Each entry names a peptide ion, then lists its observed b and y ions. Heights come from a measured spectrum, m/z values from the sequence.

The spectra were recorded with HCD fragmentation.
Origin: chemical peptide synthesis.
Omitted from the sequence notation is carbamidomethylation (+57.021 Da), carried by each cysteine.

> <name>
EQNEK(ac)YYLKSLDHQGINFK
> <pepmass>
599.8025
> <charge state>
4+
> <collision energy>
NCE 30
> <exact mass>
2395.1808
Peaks
147.113;32(y1)  258.108;21(b2)  294.181;22(y2)
408.224;25(y3)  422.227;48(y7++)  429.567;9(y11+++)
467.261;5(y12+++)  479.741;10(y8++)  480.245;3(b11+++)
521.616;33(y13+++)  536.283;3(y9++)  575.970;45(y14+++)
578.330;61(y5)  579.799;51(y10++)  632.672;100(y15+++)
643.846;45(y11++)  675.686;34(y16+++)  700.388;42(y12++)
706.388;43(y6)  713.701;70(y17+++)  750.699;14(b18+++)
781.920;55(y13++)  843.447;25(y7)  863.452;62(y14++)
948.504;25(y15++)  958.474;13(y8)  1158.590;16(y10)

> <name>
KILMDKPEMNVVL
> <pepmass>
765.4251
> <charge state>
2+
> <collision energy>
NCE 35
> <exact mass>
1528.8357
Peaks
132.102;37(y1)  231.170;68(y2)  242.186;68(b2)
355.270;63(b3)  486.311;32(b4)  543.788;21(b9++)
600.809;74(b10++)  601.338;100(b5)  650.344;74(b11++)
699.878;16(b12++)  729.433;53(b6)  801.417;16(y7)
955.528;32(b8)  1086.569;26(b9)  1200.612;37(b10)
1288.664;16(y11)  1299.680;21(b11)

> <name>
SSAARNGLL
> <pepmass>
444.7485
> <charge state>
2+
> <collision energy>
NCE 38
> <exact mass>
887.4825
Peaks
132.102;47(y1)  175.071;28(b2)  245.186;4(y2)
246.108;4(b3)  317.146;2(b4)  473.247;8(b5)
572.352;16(y5)  587.290;6(b6)  643.389;52(y6)
644.311;62(b7)  714.426;100(y7)  757.395;19(b8)
801.458;19(y8)

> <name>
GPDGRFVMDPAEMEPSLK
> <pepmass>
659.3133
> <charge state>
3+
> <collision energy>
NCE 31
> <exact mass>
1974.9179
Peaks
147.113;21(y1)  155.081;10(b2)  260.197;5(y2)
365.188;5(b7++)  444.282;64(y4)  483.231;4(b5)
488.221;17(b9++)  501.252;54(y9++)  536.748;9(b10++)
572.266;15(b11++)  573.324;12(y5)  630.299;4(b6)
636.788;5(b12++)  704.365;36(y6)  729.368;23(b7)
833.407;66(y7)  860.408;27(b8)  904.444;37(y8)
911.429;10(y16++)  975.435;100(b9)  1001.497;44(y9)
1116.524;11(y10)